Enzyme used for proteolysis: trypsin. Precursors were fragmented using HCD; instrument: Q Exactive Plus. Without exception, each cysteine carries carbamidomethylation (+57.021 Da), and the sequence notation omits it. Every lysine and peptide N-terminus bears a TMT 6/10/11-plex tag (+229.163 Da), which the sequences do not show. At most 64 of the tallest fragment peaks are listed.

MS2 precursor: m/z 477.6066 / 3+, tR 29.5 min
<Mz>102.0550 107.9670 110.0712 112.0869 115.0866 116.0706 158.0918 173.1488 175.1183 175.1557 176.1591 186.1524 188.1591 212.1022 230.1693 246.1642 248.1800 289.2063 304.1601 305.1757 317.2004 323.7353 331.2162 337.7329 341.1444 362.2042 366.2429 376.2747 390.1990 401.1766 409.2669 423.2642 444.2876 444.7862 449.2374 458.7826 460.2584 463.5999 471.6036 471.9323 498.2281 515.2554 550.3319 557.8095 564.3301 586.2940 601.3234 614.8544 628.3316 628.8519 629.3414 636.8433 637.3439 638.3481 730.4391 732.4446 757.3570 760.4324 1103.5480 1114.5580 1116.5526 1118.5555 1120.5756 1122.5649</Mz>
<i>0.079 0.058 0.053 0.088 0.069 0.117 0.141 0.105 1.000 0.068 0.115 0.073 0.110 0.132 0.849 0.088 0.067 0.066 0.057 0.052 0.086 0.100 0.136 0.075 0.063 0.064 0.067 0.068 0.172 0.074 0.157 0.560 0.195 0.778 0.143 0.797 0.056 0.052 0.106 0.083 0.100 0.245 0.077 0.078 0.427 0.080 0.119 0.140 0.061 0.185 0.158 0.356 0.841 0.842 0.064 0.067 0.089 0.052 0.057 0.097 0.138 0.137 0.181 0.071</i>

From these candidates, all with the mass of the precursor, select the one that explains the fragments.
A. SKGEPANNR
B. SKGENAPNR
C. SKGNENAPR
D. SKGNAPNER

D: SKGNAPNER. Per candidate, the matched b and y ions number 7 for A, 7 for B, 9 for C and 13 for D.

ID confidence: near certain
Peak assignments:
102.0550 → imm. E
112.0869 → imm. R-NH3
158.0918 → y1-NH3
175.1183 → y1
230.1693 → whole tag
289.2063 → a1
304.1601 → y2
317.2004 → b1
337.7329 → b2++
341.1444 → int. PNE
366.2429 → b3++
401.1766 → y3-NH3
423.2642 → b4++
458.7826 → b5++
471.6036 → precursor-H2O+++
471.9323 → precursor-NH3+++
498.2281 → y4-NH3
515.2554 → y4
557.8095 → y8++
564.3301 → b7++
586.2940 → y5
628.8519 → b8++
757.3570 → y7